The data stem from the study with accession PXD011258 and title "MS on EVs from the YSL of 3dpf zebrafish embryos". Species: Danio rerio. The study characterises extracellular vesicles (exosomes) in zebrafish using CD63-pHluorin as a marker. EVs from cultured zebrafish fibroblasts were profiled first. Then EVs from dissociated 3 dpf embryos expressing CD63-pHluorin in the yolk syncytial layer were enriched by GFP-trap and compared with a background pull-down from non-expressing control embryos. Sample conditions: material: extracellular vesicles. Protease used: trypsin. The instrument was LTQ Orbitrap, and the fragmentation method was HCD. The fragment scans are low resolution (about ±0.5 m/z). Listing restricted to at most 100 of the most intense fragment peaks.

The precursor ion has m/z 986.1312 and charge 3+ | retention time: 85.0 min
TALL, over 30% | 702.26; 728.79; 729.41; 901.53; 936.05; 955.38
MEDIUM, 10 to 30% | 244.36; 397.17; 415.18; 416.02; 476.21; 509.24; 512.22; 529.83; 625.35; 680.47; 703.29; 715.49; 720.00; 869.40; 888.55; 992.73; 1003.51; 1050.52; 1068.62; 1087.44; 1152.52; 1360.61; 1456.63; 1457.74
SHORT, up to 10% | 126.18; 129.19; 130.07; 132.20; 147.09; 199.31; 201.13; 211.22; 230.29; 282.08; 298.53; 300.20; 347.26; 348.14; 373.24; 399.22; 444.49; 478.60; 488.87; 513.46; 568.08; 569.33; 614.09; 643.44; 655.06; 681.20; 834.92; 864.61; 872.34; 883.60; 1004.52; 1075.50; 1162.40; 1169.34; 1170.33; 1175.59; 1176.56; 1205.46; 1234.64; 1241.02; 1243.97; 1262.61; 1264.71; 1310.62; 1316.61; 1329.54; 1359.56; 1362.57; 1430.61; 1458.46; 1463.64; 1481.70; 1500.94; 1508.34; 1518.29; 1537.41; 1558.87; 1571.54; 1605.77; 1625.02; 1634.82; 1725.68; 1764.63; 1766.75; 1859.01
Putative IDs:
- LTAEDLTQTIPDSDPPSTADSVPEEAEK, probability 99%
Modifications: none
Formula: C124H198N30O53
Theoretical neutral mass: 2955.3721 Da
Precursor mass error: -0.1 ppm
Cleavages seen: 16 of 27
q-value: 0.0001
Species: Danio rerio
Neutral mass: 2955.372 Da
Explained peaks: y1-NH3 at 130.07 | y1 at 147.09 | y3 at 347.26 | b4-H2O at 397.17 | b4 at 415.18 | y4 at 476.21 | b5-H2O at 512.22 | b6-H2O at 625.35 | b6 at 643.44 | y13²⁺ at 680.47 | y6 at 702.26 | y6 M+1 at 703.29 | y14-H2O²⁺ at 720.00 | y14²⁺ at 728.79 | b8 at 872.34 | y8 at 888.55 | y18²⁺ at 936.05 | b9-H2O at 955.38 | y19²⁺ at 992.73 | y9 at 1003.51 | y9 M+1 at 1004.52 | b10-H2O at 1068.62 | y11 at 1175.59 | b24²⁺ at 1241.02 | y12 at 1262.61 | y13 at 1359.56 | y26-H2O²⁺ at 1362.57 | y14 at 1456.63 | y14 M+1 at 1457.74 | y15 at 1571.54